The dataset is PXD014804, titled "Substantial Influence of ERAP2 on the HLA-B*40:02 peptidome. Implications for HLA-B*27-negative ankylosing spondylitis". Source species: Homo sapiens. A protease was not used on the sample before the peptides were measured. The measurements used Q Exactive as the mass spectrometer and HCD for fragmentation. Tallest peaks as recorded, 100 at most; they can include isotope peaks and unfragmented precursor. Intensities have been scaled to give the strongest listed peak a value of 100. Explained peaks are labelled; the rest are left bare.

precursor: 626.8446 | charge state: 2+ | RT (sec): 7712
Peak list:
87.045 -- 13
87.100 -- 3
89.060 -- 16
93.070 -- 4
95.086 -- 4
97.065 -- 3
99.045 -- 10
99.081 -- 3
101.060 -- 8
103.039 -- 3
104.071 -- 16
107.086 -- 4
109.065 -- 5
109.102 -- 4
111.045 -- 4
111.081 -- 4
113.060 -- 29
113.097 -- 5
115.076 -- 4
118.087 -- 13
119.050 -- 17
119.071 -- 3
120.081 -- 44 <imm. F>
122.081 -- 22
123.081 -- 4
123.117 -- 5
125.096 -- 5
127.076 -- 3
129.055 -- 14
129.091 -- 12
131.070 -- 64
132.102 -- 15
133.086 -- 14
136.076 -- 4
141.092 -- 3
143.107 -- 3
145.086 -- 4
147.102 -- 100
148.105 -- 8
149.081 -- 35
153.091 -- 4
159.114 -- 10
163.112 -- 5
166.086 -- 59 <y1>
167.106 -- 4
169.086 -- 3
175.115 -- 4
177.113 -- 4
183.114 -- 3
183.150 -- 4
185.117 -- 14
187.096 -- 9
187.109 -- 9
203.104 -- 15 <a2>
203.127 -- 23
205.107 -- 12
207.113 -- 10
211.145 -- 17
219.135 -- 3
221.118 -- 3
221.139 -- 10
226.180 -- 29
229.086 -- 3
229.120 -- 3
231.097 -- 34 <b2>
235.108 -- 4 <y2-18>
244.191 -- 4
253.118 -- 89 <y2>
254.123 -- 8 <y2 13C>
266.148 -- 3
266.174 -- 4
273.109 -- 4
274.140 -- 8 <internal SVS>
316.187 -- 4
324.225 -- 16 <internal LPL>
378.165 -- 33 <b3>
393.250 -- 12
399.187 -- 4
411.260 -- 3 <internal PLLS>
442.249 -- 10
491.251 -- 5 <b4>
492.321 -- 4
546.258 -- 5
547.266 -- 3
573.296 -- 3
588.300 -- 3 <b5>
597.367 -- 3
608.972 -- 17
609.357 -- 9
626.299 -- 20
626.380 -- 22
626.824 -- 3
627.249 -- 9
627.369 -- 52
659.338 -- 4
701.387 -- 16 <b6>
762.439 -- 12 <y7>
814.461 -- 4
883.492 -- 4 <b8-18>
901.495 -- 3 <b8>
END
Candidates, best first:
1. TEFLPLLSVSF [99%]
Modifications: none
Molecular formula: C61H93N11O17
Organism: Homo sapiens
Residues the ladder does not order: T1-E2, L7-S8